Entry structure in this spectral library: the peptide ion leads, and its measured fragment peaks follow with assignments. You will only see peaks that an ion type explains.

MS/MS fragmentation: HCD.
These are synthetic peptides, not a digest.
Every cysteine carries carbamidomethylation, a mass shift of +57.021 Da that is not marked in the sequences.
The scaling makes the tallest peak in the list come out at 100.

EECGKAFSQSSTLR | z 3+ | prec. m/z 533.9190
120.081 21 F immonium
133.043 13 C(cam) immonium
175.119 4 y1+
186.124 3 y3-H2O++
198.087 4 internal SQ-H2O
216.098 7 internal SQ
231.098 13 a2+
238.645 2 y4++
241.082 17 b2-H2O+
259.093 11 b2+
273.156 2 y5-H2O++
282.161 6 y5++
288.203 4 y2+
337.185 10 y6-H2O++
346.155 4 internal CGK
346.191 5 y6++
380.701 4 y7-H2O++
381.195 10 y7-NH3++
389.251 14 y3+
389.707 6 y7++
401.113 21 b3-H2O+
402.671 6 b7-H2O++
404.229 2 internal GKAF
417.192 2 internal CGKA
419.123 2 b3+
446.188 10 b8-H2O++
447.891 9 y12+++
454.730 2 y8-NH3++
458.134 2 b4-H2O+
463.241 2 y8++
476.283 40 y4+
527.917 8 p-H2O+++
545.304 3 y5-H2O+
553.733 7 b10-H2O++
554.292 2 y10-NH3++
562.807 5 y10++
563.315 100 y5+
582.313 7 y11-H2O++
582.806 13 y11-NH3++
586.230 6 b5-H2O+
591.318 48 y11++
657.267 26 b6-H2O+
662.328 6 y12-H2O++
662.822 12 y12-NH3++
671.333 69 y12++
673.362 2 y6-H2O+
674.347 8 y6-NH3+
691.374 18 y6+
726.848 2 y13-H2O++
735.855 4 y13++
760.395 2 y7-H2O+
761.383 6 y7-NH3+
778.406 12 y7+
804.335 23 b7-H2O+
822.346 2 b7+
891.368 7 b8-H2O+
925.474 3 y8+
996.512 3 y9+
1019.427 3 b9-H2O+
Match probability: 99%